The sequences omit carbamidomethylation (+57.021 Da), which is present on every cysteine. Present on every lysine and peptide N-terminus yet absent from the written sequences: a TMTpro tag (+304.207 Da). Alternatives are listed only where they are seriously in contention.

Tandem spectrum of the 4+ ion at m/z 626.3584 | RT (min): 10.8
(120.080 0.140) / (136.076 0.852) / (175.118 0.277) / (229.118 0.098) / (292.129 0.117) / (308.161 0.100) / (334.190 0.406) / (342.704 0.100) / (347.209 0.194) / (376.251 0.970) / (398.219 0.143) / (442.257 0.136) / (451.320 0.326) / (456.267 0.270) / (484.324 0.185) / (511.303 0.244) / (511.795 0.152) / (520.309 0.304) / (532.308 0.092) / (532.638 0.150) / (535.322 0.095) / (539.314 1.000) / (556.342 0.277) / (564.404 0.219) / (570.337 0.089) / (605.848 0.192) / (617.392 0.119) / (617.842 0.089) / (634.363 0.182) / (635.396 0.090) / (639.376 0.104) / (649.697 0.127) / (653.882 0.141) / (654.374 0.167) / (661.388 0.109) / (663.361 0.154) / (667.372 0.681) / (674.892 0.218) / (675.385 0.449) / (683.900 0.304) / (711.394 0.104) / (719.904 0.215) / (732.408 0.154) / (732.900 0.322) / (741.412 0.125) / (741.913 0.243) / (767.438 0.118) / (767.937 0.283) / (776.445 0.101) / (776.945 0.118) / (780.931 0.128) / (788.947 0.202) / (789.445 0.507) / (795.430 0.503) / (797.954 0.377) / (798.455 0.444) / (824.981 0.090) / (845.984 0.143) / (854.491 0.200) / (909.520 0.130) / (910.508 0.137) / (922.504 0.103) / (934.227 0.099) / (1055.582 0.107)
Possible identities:
- AYQQILDVLDENRRPVLR - 99%
Modifications: only the fixed ones
Chemical formula: C104[13C]7H185N31[15N]2O32
Calculated mass: 2501.4039 Da
Precursor mass error: +0.2 ppm
Intensity explained: 68%
Backbone bonds with an ion: 11 of 17
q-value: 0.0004
Organism: Homo sapiens
Observed mass: 2501.404 Da
Order not shown by the fragments: L9-D10, E11-R14, P15-L17
What each peak is:
175.118	y1
484.324	y4
520.309	y8++
347.209	y8+++
634.363	y10++
683.900	y11++
456.267	y11+++
741.412	y12++
797.954	y13++
532.308	y13+++
854.491	y14++
376.251	b1
539.314	b2
667.372	b3
795.430	b4
511.303	y8-H2O++
511.795	y8-NH3++
674.892	y11-H2O++
675.385	y11-NH3++
732.408	y12-H2O++
732.900	y12-NH3++
788.947	y13-H2O++
789.445	y13-NH3++
845.984	y14-NH3++
909.520	y15-H2O++
1055.582	y17-NH3++
639.376	a3
767.438	a4
229.118	internal LD
292.129	internal YQ
136.076	imm. Y
532.638	y13+++ iso1
798.455	y13++ iso1

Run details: The sample was obtained from Homo sapiens. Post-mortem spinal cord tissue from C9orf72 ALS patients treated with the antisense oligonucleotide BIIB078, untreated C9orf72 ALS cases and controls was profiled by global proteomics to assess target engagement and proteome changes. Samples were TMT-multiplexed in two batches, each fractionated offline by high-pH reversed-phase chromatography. The sample: run type: fraction series; material: spinal cord tissue; extract: high-pH reversed-phase peptide fraction; fraction: 05. Cleaved with trypsin. Tandem mass spectra were obtained on Orbitrap Astral by means of HCD fragmentation.